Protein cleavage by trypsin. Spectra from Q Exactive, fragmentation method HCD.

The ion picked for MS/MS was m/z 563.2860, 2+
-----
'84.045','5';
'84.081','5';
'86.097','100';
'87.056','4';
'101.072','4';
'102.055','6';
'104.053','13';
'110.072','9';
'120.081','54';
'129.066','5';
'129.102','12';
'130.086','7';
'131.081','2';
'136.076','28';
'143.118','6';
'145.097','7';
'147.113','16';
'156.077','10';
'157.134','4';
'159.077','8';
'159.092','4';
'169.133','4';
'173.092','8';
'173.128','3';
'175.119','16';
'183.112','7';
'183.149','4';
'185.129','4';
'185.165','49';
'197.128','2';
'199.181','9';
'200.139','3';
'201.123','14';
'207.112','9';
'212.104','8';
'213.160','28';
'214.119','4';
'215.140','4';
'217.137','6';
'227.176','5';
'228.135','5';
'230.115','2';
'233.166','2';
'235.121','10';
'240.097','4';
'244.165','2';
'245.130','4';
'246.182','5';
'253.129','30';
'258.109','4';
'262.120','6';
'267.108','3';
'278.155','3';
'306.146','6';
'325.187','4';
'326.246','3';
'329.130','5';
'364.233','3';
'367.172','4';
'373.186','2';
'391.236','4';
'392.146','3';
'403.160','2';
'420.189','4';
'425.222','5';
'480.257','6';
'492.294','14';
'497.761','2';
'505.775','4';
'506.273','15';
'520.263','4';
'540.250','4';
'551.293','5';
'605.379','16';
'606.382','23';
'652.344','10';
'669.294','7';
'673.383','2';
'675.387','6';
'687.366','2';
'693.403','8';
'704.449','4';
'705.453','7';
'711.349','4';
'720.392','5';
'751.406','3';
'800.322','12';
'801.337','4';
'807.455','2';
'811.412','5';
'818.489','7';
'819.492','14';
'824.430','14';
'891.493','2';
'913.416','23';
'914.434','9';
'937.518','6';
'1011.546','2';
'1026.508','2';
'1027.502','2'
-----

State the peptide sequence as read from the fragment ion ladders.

Precursor m/z 563.2860 at 2+ works out to 1124.557 Da neutral mass.

Stepping through the y ions from the C-terminus, beginning from water plus a proton (19.018):
y1 147.113: +128.095 = K
y2 278.155: +131.042 = M
y3 425.222: +147.067 = F
y4 540.250: +115.028 = D
y5 669.294: +129.044 = E
y6 800.322: +131.028 = M
y7 913.416: +113.094 = L/I
y8 1026.508: +113.092 = L/I
Subtract the last y ion from the whole peptide (MH+): 99.06 = V

Beginning at a proton (1.007), read the b ions from the N-terminus:
b2 213.160: +212.153 = possibly L/I + V (order not shown)
b3 326.246: +113.086 = L/I

The matched peptide is VLLMEDFMK, calculated mass 1124.561 Da. The steps do not tell L from I, so the letters chosen there are not shown by the ladders.

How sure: 99%
Ion assignments:
84.05,E-H2O immonium
84.08,K-NH3 immonium
86.10,L/I immonium
102.06,E immonium
104.05,M immonium
120.08,F immonium
129.10,y(1)-H2O
130.09,y(1)-NH3
147.11,y(1)
185.17,a(2)
213.16,b(2)
262.12,y(4)-NH3++
278.16,y(2)
326.25,b(3)
392.15,internal EDF
425.22,y(3)
540.25,y(4)
669.29,y(5)
800.32,y(6)
913.42,y(7)
1026.51,y(8)